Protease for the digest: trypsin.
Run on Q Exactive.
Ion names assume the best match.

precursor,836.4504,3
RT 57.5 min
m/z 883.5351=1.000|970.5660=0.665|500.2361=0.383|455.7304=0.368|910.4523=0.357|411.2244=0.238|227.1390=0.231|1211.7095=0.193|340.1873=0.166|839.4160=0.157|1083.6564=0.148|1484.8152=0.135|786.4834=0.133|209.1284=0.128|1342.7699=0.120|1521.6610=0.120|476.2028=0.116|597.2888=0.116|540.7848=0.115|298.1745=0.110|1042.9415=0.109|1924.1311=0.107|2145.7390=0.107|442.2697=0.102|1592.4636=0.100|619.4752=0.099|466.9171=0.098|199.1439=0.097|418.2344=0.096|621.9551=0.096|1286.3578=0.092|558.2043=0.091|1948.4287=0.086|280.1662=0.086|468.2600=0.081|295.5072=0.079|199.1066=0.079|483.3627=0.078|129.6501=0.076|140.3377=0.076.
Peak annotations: {"y8": 786.4834, "y9": 883.5351, "y9^2": 442.2697, "y10": 970.5660, "y11": 1083.6564, "y13": 1211.7095, "y16": 1484.8152, "b2": 227.1390, "b3": 298.1745, "b5": 500.2361, "b6": 597.2888, "b8": 839.4160, "b9": 910.4523, "b2-H2O": 209.1284, "b3-H2O": 280.1662, "a2": 199.1439, "int. PLE": 340.1873, "int. PLEA": 411.2244}
Proposed sequence: (+26)-VTASDPLEALGSEGALSPGGLASLLR [40%]; else other [60%]
Precursor neutral mass: 2506.329 Da